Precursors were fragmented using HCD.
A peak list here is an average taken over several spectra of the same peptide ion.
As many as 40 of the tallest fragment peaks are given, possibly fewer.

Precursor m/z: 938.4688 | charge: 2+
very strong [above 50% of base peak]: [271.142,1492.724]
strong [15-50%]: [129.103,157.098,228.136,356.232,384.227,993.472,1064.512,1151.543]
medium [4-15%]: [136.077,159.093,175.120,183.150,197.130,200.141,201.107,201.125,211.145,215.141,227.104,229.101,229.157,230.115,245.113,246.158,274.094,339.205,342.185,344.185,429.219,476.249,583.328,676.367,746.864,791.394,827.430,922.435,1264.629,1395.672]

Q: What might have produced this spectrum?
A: [Carbamyl]-LNIPMLSAAMDTVTEAR
Certainty: 0.99

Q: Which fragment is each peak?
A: {"a1": 129.10, "b1": 157.10, "y1": 175.12, "internal IP-CO": 183.15, "internal NI-CO": 200.14, "internal PM-CO": 201.11, "internal LS": 201.13, "internal IP": 211.15, "internal NI": 228.14, "internal PM": 229.10, "internal SAA": 230.12, "y2": 246.16, "b2": 271.14, "internal IPM": 342.19, "a3": 356.23, "b3": 384.23, "internal PMLS": 429.22, "y4": 476.25, "y6": 676.37, "y14^2": 746.86, "y7": 791.39, "y8": 922.44, "y9": 993.47, "y10": 1064.51, "y11": 1151.54, "y12": 1264.63, "y13": 1395.67, "y14": 1492.72}

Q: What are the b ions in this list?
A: b1, b2 and b3.